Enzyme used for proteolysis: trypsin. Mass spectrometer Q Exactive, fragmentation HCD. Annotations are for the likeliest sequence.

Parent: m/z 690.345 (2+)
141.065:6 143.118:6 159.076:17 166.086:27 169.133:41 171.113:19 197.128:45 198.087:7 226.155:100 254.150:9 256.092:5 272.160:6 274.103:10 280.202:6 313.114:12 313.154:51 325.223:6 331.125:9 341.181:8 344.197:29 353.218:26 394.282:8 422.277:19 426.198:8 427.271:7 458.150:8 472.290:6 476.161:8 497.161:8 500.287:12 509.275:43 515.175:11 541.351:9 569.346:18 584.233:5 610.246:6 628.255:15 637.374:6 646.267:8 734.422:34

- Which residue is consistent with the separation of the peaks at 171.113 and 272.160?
  The spacing of 101.047 matches threonine (T), whose residue mass is 101.048.

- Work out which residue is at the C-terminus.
  Phenylalanine (F).

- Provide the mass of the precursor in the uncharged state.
  1378.675 Da. Working: subtract the proton mass 1.00728 from the m/z, then multiply by 2.

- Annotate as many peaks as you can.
  y2 (313.154), y4 (509.275), y6 (734.422), internal PVF (344.197), y1 (166.086), internal PKPV (422.277), b2 (171.113), internal PKPVF (569.346), b7-H2O (628.255), internal TGD (274.103), b3-H2O (254.150), internal GTGD (331.125), internal DPK (341.181), b7 (646.267), b5-H2O (426.198), internal KPV (325.223), y5 (637.374), a2 (143.118), b3 (272.160), internal KPVF (472.290), internal TGD-H2O (256.092)

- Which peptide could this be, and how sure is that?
  LGTGDSDPKPVFF (99%)

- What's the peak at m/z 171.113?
  At m/z 171.113 the ion is b2, which denotes the first 2 residues (LG), charge 1+.

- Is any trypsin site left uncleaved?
  It has none.

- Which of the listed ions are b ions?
  b2, b3 and b7.